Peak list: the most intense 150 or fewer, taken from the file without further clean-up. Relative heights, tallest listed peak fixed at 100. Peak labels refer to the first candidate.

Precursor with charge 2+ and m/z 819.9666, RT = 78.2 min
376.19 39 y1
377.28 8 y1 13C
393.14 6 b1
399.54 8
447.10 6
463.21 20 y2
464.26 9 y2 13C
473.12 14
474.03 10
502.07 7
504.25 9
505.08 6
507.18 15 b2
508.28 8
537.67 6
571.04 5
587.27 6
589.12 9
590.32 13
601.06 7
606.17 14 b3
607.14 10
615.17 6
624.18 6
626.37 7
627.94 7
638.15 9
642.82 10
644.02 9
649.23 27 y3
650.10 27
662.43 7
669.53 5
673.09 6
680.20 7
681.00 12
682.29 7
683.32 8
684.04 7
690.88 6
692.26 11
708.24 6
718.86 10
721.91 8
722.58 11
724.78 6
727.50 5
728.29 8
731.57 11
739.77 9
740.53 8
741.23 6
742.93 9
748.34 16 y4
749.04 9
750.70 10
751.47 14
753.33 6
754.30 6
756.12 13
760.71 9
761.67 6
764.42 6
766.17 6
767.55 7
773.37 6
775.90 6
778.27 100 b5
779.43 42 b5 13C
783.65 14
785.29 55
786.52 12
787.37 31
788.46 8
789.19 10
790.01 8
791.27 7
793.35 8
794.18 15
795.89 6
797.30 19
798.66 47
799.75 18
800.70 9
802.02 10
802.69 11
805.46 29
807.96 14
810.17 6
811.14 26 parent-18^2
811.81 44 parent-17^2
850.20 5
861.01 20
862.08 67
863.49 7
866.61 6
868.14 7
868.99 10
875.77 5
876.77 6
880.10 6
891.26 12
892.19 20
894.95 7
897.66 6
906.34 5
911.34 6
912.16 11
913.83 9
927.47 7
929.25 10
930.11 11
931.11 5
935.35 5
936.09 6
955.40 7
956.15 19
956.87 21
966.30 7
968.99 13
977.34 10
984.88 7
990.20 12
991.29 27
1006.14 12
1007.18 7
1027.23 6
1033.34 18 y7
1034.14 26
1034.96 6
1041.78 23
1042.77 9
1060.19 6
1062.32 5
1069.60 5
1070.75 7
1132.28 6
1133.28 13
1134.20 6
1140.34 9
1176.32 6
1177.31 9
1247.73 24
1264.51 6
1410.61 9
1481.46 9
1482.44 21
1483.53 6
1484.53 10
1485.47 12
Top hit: (tmt)-YNVGDLVWSK(tmt) - 99%
Modified residues: a TMT 6/10/11-plex tag on the N-terminus and a TMT 6/10/11-plex tag on K10 | Elemental formula: C71[13C]8H121N15[15N]2O20 | Theoretical neutral mass: 1637.9183 Da | Precursor mass error: +0.2 ppm | Matched intensity: 21% | Bonds covered: 8 of 9 | Protein: Histone-lysine N-methyltransferase NSD2 (Nsd2, Q8BVE8) | Residues: 220-229 | Species: Mus musculus | Observed mass: 1637.919 Da | Residues whose order the peaks leave open: G4-D5

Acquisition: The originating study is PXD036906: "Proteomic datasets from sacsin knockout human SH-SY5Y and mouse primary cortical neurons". Species: Mus musculus. Proteolysis: trypsin. The fragmentation method was CID. Fragments were measured at unit resolution, so match them within 0.5 m/z.